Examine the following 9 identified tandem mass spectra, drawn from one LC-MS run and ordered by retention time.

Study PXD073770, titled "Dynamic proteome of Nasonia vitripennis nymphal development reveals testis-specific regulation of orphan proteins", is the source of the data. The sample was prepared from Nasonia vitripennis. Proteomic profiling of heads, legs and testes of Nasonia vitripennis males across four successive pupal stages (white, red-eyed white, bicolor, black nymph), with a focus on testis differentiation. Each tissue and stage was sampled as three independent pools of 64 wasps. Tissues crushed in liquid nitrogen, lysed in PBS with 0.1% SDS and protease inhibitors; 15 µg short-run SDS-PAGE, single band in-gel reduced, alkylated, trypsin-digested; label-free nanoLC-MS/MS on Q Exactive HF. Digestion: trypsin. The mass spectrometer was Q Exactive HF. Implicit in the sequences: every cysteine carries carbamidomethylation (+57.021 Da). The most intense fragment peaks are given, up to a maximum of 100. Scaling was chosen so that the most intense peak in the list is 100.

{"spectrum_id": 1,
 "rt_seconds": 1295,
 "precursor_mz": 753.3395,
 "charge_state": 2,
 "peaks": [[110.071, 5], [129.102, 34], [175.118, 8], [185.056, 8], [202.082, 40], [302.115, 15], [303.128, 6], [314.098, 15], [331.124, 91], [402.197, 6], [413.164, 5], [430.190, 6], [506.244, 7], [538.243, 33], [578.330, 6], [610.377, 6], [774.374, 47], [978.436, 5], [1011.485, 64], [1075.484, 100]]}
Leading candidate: SNEVPGM(ox)PSEASQR with an M+1 precursor
Match probability: 85%
Alternatives: other - 15%
Assignments:
- 175.12: y1
- 185.06: b2-NH3
- 202.08: b2
- 302.12: int PGM(ox)
- 303.13: a3
- 314.10: b3-NH3
- 331.12: b3
- 402.20: a4
- 413.16: b4-NH3
- 430.19: b4
- 506.24: y10-CH4SO++
- 538.24: y10++
- 774.37: y7
- 978.44: y9
- 1011.49: y10-CH4SO
- 1075.48: y10

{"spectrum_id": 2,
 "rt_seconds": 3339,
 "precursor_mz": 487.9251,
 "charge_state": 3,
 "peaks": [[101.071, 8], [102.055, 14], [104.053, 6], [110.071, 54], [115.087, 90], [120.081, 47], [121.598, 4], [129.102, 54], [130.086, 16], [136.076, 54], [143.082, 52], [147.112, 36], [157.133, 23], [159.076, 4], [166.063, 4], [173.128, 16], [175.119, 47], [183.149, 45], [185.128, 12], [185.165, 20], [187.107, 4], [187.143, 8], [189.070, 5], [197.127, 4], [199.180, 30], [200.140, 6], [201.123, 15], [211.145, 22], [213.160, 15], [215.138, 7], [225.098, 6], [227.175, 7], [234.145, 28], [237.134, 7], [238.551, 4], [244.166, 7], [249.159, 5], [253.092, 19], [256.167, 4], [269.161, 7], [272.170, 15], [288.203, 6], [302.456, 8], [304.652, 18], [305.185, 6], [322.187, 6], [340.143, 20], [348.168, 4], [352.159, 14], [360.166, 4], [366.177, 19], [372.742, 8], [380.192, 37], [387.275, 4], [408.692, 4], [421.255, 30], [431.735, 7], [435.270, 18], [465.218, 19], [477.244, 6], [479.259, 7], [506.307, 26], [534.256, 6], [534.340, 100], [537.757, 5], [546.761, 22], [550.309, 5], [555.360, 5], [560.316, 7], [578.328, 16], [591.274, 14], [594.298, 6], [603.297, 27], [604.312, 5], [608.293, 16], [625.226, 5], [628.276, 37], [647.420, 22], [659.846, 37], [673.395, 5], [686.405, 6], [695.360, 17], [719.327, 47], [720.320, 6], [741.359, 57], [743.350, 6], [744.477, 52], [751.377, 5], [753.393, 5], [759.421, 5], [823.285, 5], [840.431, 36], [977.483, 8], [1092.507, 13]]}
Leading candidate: AALLDHVIYCASK with an M+1 precursor
Match probability: 99%
Assignments:
- 110.07: immonium H
- 115.09: a2
- 129.10: y1-H2O
- 130.09: y1-NH3
- 136.08: immonium Y
- 143.08: b2
- 147.11: y1
- 234.15: y2
- 256.17: b3
- 305.19: y3
- 352.16: int DHV
- 366.18: int LDH
- 465.22: y4
- 479.26: int LLDH
- 537.76: y9-H2O++
- 546.76: y9++
- 594.30: y10-H2O++
- 603.30: y10++
- 628.28: y5
- 659.85: y11++
- 695.36: y12++
- 741.36: y6
- 840.43: y7
- 977.48: y8
- 1092.51: y9

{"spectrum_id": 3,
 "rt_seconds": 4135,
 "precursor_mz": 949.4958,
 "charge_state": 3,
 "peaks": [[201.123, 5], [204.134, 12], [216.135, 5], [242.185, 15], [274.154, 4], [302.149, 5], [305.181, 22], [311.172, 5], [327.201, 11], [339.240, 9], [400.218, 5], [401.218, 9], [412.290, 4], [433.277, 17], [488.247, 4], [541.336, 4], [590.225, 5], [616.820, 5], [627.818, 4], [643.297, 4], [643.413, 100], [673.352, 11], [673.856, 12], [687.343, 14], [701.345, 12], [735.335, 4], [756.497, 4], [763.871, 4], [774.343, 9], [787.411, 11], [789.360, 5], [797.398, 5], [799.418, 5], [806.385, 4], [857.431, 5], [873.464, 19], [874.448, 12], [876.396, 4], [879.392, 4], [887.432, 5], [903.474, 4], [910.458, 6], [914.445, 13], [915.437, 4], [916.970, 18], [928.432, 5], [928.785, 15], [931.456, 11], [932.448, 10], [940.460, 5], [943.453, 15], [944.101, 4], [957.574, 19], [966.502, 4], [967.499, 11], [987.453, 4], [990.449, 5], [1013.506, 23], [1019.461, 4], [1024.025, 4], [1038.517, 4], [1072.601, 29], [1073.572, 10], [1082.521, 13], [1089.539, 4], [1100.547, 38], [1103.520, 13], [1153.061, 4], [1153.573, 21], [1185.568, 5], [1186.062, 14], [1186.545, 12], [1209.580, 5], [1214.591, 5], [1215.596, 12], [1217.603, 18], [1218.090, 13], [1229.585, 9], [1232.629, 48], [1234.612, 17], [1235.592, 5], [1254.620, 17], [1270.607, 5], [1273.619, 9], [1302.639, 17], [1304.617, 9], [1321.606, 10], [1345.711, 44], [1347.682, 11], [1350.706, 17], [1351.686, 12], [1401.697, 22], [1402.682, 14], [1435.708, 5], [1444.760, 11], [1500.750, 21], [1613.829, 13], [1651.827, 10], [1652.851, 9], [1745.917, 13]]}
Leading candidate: LKGIEEEDVSPGFVLCDSNIPIKTGK with an M+1 precursor
Match probability: 99%
Assignments:
- 204.13: y2
- 242.19: b2
- 302.15: int PGF
- 305.18: y3
- 339.24: int PIK
- 400.22: b7++
- 401.22: int PGFV
- 412.29: b4
- 433.28: y4
- 541.34: b5
- 616.82: y11++
- 627.82: b12++
- 643.41: y6
- 673.35: y12++
- 673.86: y12++ iso1
- 701.35: b13++
- 756.50: y7
- 787.41: y14-H2O++
- 799.42: b7
- 873.46: y16++
- 887.43: b16++
- 914.45: b8
- 916.97: y17++
- 957.57: y9
- 966.50: y18++
- 1013.51: b9
- 1024.03: y19++
- 1072.60: y10
- 1082.52: b10-H2O
- 1100.55: b10
- 1153.06: y21++
- 1215.60: y11-NH3
- 1217.60: y22++
- 1232.63: y11
- 1254.62: b12
- 1302.64: y24++
- 1345.71: y12
- 1401.70: b13
- 1444.76: y13
- 1500.75: b14
- 1613.83: b15
- 1745.92: y16

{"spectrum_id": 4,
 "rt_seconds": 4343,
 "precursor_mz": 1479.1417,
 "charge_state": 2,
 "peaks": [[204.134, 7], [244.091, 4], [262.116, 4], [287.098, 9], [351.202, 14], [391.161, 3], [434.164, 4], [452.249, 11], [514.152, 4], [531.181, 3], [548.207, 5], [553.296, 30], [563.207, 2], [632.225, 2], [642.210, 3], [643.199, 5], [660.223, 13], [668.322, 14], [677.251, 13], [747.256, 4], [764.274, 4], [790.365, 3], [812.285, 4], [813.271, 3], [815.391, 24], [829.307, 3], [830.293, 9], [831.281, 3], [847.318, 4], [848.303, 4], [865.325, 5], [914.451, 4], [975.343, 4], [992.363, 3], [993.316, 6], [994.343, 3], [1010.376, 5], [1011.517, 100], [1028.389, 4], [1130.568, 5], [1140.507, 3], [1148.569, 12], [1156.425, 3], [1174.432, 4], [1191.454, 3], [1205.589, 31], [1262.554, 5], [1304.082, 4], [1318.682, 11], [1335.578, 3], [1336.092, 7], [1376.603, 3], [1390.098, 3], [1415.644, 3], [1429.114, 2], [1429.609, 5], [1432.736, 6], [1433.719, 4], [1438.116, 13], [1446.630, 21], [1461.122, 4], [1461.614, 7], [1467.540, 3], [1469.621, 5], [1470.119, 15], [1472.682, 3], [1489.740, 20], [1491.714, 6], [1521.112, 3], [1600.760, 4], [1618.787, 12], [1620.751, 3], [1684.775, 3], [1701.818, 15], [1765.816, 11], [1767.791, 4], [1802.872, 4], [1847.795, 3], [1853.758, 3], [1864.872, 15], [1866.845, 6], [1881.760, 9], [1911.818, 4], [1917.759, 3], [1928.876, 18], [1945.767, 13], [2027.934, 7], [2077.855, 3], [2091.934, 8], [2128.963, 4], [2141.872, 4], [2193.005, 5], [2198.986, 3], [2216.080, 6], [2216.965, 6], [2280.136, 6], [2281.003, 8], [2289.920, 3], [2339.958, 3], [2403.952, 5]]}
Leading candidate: NGDFNESTYYM(ox)EGNLGHPVFDTTFGK with an M+1 precursor
Match probability: 99%
Assignments:
- 204.13: y2
- 244.09: int NE
- 262.12: int FN
- 287.10: b3
- 351.20: y3
- 391.16: int FNE
- 434.16: b4
- 452.25: y4
- 531.18: b5-NH3
- 548.21: b5
- 553.30: y5
- 660.22: b6-NH3
- 668.32: y6
- 677.25: b6
- 747.26: b7-NH3
- 764.27: b7
- 815.39: y7
- 847.32: b8-H2O
- 848.30: b8-NH3
- 865.33: b8
- 914.45: y8
- 1010.38: b9-H2O
- 1011.52: y9
- 1028.39: b9
- 1130.57: y10-H2O
- 1140.51: y20++
- 1148.57: y10
- 1174.43: b10-NH3
- 1191.45: b10
- 1205.59: y11
- 1318.68: y12
- 1335.58: y23++
- 1432.74: y13
- 1446.63: p-CH4SO++
- 1467.54: b12
- 1469.62: p-H2O++
- 1470.12: p-NH3++
- 1489.74: y14
- 1600.76: y15-H2O
- 1618.79: y15
- 1701.82: y16-CH4SO
- 1765.82: y16
- 1864.87: y17-CH4SO
- 1881.76: b17-CH4SO
- 1917.76: a17
- 1928.88: y17
- 1945.77: b17
- 2027.93: y18-CH4SO
- 2091.93: y18
- 2141.87: b19
- 2193.01: y19
- 2403.95: b21

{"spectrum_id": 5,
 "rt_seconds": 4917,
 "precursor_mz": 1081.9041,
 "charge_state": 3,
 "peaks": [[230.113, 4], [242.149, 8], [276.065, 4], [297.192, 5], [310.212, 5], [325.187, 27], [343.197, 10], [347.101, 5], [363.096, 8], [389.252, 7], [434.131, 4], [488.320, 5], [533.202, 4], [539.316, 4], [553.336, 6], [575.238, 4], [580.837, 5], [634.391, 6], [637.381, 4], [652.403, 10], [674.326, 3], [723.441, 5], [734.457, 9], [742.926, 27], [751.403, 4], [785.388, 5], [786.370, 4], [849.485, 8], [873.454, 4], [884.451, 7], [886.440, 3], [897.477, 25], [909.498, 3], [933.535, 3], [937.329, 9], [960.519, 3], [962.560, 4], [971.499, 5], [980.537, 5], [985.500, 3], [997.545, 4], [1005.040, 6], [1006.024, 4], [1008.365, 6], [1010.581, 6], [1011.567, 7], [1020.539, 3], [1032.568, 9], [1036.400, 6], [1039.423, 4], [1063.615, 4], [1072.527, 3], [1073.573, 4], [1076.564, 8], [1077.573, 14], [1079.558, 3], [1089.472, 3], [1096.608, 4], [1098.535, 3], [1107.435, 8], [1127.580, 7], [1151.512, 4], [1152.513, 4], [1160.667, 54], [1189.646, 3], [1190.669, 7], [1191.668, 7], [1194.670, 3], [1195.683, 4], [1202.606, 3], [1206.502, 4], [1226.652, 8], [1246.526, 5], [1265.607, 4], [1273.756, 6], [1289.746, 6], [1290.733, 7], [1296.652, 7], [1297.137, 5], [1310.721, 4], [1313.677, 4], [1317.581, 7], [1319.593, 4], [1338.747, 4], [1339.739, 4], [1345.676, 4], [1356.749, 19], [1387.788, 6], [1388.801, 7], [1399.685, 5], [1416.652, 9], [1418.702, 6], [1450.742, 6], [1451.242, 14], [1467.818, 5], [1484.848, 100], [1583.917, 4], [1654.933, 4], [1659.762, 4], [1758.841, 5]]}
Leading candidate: IGATPIVAGEAM(ox)VSCDAVPNLPTIDFVVGGKK with an M+1 precursor
Match probability: 99%
Assignments:
- 230.11: int GAT
- 242.15: b3
- 276.07: int CD
- 310.21: int PIV
- 325.19: b4-H2O
- 343.20: b4
- 347.10: int CDA
- 363.10: int SCD
- 389.25: y4
- 434.13: int SCDA
- 488.32: y5
- 553.34: b6
- 580.84: y11++
- 634.39: b7-H2O
- 637.38: y12++
- 652.40: b7
- 723.44: b8
- 734.46: y7
- 742.93: y14++
- 849.49: y8
- 909.50: b10
- 962.56: y9
- 980.54: b11
- 1063.62: y10
- 1127.58: b12
- 1160.67: y11
- 1226.65: b13
- 1273.76: y12
- 1313.68: b14
- 1345.68: y26++
- 1387.79: y13
- 1388.80: y13 iso1
- 1450.74: y28++
- 1451.24: y28++ iso1
- 1467.82: y14-NH3
- 1484.85: y14
- 1583.92: y15
- 1654.93: y16
- 1659.76: b17
- 1758.84: b18

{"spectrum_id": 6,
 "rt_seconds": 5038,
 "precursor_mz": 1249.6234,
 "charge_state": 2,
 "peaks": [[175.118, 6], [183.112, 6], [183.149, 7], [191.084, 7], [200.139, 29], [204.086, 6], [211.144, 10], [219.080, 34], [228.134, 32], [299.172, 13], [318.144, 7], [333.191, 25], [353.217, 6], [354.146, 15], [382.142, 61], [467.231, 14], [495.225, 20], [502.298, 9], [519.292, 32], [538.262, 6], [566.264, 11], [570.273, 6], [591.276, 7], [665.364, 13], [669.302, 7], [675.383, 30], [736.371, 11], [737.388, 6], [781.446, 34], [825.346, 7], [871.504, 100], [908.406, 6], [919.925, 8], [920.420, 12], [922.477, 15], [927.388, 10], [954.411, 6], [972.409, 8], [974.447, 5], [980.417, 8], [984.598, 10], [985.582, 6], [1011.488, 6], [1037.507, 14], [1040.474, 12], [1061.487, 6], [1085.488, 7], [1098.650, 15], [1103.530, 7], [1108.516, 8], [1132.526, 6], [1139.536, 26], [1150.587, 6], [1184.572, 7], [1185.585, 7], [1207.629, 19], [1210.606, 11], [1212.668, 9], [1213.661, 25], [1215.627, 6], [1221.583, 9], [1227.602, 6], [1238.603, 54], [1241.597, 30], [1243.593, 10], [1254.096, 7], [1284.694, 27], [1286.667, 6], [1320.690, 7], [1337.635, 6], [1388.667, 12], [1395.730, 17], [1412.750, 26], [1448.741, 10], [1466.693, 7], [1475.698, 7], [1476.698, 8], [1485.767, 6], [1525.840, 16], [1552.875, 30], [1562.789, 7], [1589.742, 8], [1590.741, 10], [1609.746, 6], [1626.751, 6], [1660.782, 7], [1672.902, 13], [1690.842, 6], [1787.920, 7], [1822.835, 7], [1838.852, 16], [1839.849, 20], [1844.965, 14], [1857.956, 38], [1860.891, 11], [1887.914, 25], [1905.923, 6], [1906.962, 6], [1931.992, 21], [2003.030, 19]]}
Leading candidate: M(ox)AYIASGDFIQADNLPVGVSVWK with an M+1 precursor
Match probability: 99%
Assignments:
- 183.15: int LP-CO
- 191.08: a2
- 200.14: int NL-CO
- 211.14: int LP
- 219.08: b2
- 228.13: int NL
- 318.14: b3-CH4SO
- 333.19: y2
- 353.22: int PVGV
- 354.15: a3
- 382.14: b3
- 467.23: a4
- 495.23: b4
- 519.29: y4
- 566.26: b5
- 675.38: y6
- 825.35: b8
- 871.50: y8
- 954.41: b9-H2O
- 972.41: b9
- 984.60: y9
- 1085.49: b10
- 1098.65: y10
- 1213.66: y11
- 1284.69: y12
- 1395.73: y13-NH3
- 1412.75: y13
- 1525.84: y14
- 1609.75: b15-NH3
- 1626.75: b15
- 1672.90: y15
- 1787.92: y16
- 1822.84: b17
- 1844.97: y17
- 1931.99: y18
- 2003.03: y19

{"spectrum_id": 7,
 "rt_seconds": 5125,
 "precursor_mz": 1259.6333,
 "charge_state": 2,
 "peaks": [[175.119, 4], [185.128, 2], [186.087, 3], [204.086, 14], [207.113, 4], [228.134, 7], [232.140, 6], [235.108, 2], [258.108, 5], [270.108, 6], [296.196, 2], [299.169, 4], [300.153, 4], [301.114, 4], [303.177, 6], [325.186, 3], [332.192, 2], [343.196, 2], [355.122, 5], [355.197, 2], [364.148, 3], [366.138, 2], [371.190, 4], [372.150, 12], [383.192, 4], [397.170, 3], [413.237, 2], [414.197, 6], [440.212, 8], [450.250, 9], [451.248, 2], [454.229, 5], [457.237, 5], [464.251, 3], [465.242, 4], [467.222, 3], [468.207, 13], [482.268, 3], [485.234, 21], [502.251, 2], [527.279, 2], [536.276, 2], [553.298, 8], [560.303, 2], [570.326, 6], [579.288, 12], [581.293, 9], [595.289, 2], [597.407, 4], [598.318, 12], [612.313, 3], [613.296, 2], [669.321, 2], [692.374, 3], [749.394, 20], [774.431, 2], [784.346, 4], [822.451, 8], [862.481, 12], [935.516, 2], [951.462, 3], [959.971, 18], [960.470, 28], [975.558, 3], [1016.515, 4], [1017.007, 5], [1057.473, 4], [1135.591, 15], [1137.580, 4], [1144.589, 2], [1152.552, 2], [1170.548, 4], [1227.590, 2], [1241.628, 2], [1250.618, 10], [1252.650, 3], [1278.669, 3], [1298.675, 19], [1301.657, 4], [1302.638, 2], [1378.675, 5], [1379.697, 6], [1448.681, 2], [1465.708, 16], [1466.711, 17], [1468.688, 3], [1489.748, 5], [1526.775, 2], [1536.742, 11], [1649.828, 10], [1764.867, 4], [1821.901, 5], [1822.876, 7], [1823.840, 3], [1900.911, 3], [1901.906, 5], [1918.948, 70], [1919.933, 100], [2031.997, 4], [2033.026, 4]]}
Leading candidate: LNADALPGDLASQDCILGLEFAGR with an M+2 precursor
Match probability: 99%
Assignments:
- 175.12: y1
- 185.13: int AL
- 186.09: int NA
- 228.13: b2
- 232.14: y2
- 258.11: int ADA
- 270.11: int PGD
- 299.17: b3
- 300.15: int DAL
- 301.11: int NAD
- 303.18: y3
- 371.19: int ADAL
- 372.15: int NADA
- 383.19: int LPGD
- 397.17: b4-NH3
- 413.24: int LGLE
- 414.20: b4
- 450.25: y4
- 454.23: int PGDLA
- 457.24: a5
- 467.22: b5-H2O
- 468.21: b5-NH3
- 485.23: b5
- 570.33: a6
- 579.29: y5
- 581.29: b6-NH3
- 598.32: b6
- 692.37: y6
- 749.39: y7
- 862.48: y8
- 951.46: y18-NH3++
- 959.97: y18++
- 960.47: y18++ iso1
- 975.56: y9
- 1016.52: y19++
- 1017.01: y19++ iso1
- 1135.59: y10
- 1250.62: y11
- 1378.68: y12
- 1448.68: y13-NH3
- 1465.71: y13
- 1466.71: y13 iso1
- 1536.74: y14
- 1649.83: y15
- 1764.87: y16
- 1900.91: y18-H2O
- 1901.91: y18-NH3
- 1918.95: y18
- 1919.93: b19-H2O
- 2032.00: y19

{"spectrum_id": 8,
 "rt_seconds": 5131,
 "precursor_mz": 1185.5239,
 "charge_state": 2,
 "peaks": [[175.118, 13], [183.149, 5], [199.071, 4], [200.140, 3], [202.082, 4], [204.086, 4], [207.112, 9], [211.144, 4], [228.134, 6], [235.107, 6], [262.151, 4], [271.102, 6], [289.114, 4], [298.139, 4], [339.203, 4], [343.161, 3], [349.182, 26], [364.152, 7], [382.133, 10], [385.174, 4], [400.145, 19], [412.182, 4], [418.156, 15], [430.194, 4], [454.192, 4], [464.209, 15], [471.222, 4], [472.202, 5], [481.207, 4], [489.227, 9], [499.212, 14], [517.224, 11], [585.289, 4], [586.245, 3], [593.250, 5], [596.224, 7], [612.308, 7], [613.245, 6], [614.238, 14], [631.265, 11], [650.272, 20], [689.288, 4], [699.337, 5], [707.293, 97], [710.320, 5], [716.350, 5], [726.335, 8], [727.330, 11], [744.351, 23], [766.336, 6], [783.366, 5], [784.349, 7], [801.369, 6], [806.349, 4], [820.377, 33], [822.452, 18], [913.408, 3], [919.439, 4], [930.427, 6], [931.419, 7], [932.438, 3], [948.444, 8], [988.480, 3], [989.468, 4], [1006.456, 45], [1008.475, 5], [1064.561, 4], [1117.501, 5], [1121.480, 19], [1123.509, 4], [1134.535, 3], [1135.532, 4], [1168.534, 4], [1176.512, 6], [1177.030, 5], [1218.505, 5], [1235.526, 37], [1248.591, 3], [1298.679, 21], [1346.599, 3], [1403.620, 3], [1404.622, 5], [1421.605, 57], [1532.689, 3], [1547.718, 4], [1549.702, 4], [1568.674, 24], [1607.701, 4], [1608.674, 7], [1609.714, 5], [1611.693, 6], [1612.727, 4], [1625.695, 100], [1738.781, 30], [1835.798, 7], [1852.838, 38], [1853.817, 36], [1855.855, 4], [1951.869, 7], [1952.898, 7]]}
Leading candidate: SGGSEVNLGFWNDWIGGEDSSR with an M+1 precursor
Match probability: 99%
Assignments:
- 175.12: y1
- 200.14: int NL-CO
- 202.08: b3
- 228.13: int NL
- 262.15: y2
- 271.10: b4-H2O
- 289.11: b4
- 343.16: int EVN
- 349.18: y3
- 400.15: b5-H2O
- 418.16: b5
- 430.19: int SEVN
- 464.21: y4
- 489.23: a6
- 499.21: b6-H2O
- 517.22: b6
- 593.25: y5
- 614.24: b7-NH3
- 631.27: b7
- 650.27: y6
- 689.29: y7-H2O
- 707.29: y7
- 726.34: b8-H2O
- 727.33: b8-NH3
- 744.35: b8
- 783.37: b9-H2O
- 784.35: b9-NH3
- 801.37: b9
- 820.38: y8
- 930.43: b10-H2O
- 931.42: b10-NH3
- 948.44: b10
- 1006.46: y9
- 1117.50: b11-NH3
- 1121.48: y10
- 1176.51: p-NH3++
- 1218.51: y11-NH3
- 1235.53: y11
- 1421.61: y12
- 1568.67: y13
- 1608.67: y14-NH3
- 1625.70: y14
- 1738.78: y15
- 1835.80: y16-NH3

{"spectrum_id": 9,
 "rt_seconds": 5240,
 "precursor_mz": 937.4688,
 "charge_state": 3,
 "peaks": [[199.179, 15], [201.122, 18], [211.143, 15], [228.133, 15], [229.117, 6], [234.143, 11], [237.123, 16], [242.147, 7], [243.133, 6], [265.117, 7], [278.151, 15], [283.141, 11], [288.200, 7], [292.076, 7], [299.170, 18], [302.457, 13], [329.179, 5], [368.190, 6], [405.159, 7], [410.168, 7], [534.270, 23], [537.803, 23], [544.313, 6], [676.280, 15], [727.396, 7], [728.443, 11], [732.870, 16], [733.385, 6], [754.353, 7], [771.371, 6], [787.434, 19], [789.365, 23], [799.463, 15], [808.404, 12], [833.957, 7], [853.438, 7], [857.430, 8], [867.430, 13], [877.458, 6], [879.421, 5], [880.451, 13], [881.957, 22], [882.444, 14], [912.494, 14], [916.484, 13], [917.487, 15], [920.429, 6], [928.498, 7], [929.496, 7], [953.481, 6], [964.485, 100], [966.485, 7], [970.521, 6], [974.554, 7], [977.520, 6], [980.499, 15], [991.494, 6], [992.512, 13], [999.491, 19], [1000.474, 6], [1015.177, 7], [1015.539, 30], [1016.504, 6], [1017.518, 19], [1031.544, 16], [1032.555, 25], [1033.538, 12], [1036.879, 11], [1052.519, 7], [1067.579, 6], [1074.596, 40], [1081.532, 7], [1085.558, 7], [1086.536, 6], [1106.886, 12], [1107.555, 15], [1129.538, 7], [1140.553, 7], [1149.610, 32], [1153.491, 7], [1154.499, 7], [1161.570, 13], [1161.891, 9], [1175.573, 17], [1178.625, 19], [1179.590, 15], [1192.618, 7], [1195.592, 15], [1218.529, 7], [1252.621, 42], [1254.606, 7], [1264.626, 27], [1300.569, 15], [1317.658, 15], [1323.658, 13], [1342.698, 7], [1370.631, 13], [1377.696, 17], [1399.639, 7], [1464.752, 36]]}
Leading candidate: MCLAAEIPLIESGTAGYDGQVELIMK with an M+1 precursor
Match probability: 90%
Assignments:
- 278.15: y2
- 292.08: b2
- 405.16: b3
- 676.28: b6
- 732.87: y14-NH3++
- 789.37: b7
- 953.48: y18-H2O++
- 999.49: b9
- 1032.56: y9
- 1067.58: y20++
- 1195.59: y10
- 1252.62: y11
- 1323.66: y12